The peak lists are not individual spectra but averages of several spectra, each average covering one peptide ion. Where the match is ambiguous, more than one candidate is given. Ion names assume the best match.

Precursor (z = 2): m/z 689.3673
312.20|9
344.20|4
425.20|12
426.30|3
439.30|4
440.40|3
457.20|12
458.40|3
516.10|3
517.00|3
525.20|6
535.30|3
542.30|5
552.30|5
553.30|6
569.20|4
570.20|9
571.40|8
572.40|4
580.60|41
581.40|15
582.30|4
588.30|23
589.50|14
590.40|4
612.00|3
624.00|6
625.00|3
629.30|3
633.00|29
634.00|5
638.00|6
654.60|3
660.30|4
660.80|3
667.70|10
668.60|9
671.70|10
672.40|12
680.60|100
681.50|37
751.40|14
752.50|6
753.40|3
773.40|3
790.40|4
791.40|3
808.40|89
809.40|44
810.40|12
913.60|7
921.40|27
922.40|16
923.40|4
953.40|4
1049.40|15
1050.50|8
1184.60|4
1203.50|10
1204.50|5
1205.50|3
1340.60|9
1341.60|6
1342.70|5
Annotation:
425.20 → y(3) +LHR
588.30 → y(4) +Y
751.40 → y(5) +Y
808.40 → y(6) +G
921.40 → y(7) +I
525.20 → y(8)^2+ +Q
633.00 → y(10)^2+ +SQ
457.20 → b(4)
790.40 → b(7) +IGY
953.40 → b(8) +Y
1203.50 → b(10) +LH
439.30 → b(4)-H2O
552.30 → b(5)-H2O
553.30 → b(5)-NH3
773.40 → b(7)-NH3
542.30 → a(5)
312.20 → y(2) or b(3)-NH3
570.20 → b(5) or y(4)-H2O
1049.40 → y(8) or b(9)-NH3
680.60 → precursor-H2O^2+
426.30 → y(3) isotope
458.40 → b(4) isotope
752.50 → y(5) isotope
809.40 → y(6) isotope
922.40 → y(7) isotope
1204.50 → b(10) isotope
ID: ISQQIGYYLHR, very strong, 99%
Formula: C63H96N18O17; Matched intensity: 62%; Bond coverage: 8 of 10; From protein: Sensor protein PhoQ (phoQ, P23837); Position in protein: 314-324; Residues whose order the peaks leave open: S2-Q3, L9-H10

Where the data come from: The sample originates from Escherichia coli. Fragmented by CID. The fragment scans are low resolution (about ±0.5 m/z).